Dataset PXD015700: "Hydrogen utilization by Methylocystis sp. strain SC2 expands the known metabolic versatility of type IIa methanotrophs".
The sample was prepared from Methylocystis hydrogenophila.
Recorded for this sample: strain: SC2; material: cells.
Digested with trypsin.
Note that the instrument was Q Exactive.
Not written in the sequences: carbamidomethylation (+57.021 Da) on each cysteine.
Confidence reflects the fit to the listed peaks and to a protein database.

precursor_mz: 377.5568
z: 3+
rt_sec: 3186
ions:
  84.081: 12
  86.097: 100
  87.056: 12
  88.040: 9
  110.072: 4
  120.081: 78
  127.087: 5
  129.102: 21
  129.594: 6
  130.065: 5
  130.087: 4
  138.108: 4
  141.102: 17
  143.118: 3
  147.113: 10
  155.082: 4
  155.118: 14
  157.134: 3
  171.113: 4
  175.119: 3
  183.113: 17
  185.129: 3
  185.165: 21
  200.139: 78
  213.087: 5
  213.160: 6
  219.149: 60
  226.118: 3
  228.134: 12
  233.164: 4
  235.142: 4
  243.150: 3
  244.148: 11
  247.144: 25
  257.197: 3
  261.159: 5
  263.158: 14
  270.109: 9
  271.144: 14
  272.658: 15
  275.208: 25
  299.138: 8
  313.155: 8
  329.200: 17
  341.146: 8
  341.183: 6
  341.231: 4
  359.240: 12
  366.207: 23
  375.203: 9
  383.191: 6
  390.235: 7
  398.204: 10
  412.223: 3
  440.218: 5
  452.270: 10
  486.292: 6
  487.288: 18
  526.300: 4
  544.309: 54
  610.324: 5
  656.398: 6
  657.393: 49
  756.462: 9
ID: NIFVIGPDKK
Est. probability: 99%
Alternative assignments: none
Bonds covered: 8 of 9; Neutral mass: 1129.649 Da; Residues whose order the peaks leave open: N1-I2
Explained peaks: 147.113 -> y1 | 275.208 -> y2 | 138.108 -> y2(2+) | 390.235 -> y3 | 487.288 -> y4 | 244.148 -> y4(2+) | 544.309 -> y5 | 272.658 -> y5(2+) | 657.393 -> y6 | 329.200 -> y6(2+) | 756.462 -> y7 | 452.270 -> y8(2+) | 228.134 -> b2 | 375.203 -> b3 | 129.102 -> y1-H2O | 130.087 -> y1-NH3 | 257.197 -> y2-H2O | 129.594 -> y2-NH3(2+) | 235.142 -> y4-H2O(2+) | 526.300 -> y5-H2O | 87.056 -> a1 | 200.139 -> a2 | 127.087 -> internal-GP-CO | 143.118 -> internal-IG-CO | 155.082 -> internal-GP | 171.113 -> internal-IG | 185.165 -> internal-VI-CO | 213.087 -> internal-PD | 213.160 -> internal-VI | 219.149 -> internal-FV-CO | 233.164 -> internal-IF-CO | 247.144 -> internal-FV | 261.159 -> internal-IF | 270.109 -> internal-GPD | 341.183 -> internal-PDK | 383.191 -> internal-IGPD | 398.204 -> internal-GPDK | 84.081 -> K-NH3 immonium | 86.097 -> L/I immonium | 88.040 -> D immonium | 120.081 -> F immonium